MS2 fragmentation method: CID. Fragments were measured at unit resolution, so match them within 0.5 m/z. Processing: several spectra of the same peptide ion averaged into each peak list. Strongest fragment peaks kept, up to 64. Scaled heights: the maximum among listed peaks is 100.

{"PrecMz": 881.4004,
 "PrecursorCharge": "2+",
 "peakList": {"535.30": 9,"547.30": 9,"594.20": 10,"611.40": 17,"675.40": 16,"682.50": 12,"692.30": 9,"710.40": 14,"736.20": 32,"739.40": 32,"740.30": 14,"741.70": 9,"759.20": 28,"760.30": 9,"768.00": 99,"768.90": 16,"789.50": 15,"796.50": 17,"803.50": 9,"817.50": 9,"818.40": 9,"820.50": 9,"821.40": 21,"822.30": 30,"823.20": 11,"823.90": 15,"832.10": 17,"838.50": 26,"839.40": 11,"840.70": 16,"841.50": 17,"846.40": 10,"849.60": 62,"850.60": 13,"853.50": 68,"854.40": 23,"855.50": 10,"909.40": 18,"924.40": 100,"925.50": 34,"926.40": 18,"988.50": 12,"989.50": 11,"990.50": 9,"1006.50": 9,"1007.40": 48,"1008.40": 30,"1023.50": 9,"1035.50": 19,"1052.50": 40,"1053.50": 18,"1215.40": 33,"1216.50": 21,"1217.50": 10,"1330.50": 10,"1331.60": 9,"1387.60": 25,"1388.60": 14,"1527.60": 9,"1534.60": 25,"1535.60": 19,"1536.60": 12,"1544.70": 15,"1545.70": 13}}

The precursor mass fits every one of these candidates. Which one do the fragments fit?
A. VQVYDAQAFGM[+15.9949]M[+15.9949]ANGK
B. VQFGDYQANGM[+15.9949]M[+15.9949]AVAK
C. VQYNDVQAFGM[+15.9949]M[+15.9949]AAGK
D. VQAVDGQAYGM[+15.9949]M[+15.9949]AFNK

B (VQFGDYQANGM[+15.9949]M[+15.9949]AVAK).

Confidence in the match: 99%
Interpreted peaks:
- 535.30: y5
- 739.40: y7
- 853.50: y8
- 924.40: y9
- 1052.50: y10
- 1215.40: y11
- 1330.50: y12
- 1387.60: y13
- 1534.60: y14
- 768.00: y14++
- 832.10: y15++
- 547.30: b5
- 710.40: b6
- 838.50: b7
- 909.40: b8
- 1023.50: b9
- 1544.70: b14
- 1035.50: y10-NH3
- 692.30: b6-H2O
- 820.50: b7-H2O
- 821.40: b7-NH3
- 1006.50: b9-NH3
- 1527.60: b14-NH3
- 682.50: y6 or a6
- 740.30: y7 13C
- 839.40: b7 13C
- 854.40: y8 13C
- 925.50: y9 13C
- 1053.50: y10 13C
- 1216.50: y11 13C
- 1331.60: y12 13C
- 1388.60: y13 13C
- 1535.60: y14 13C
- 1545.70: b14 13C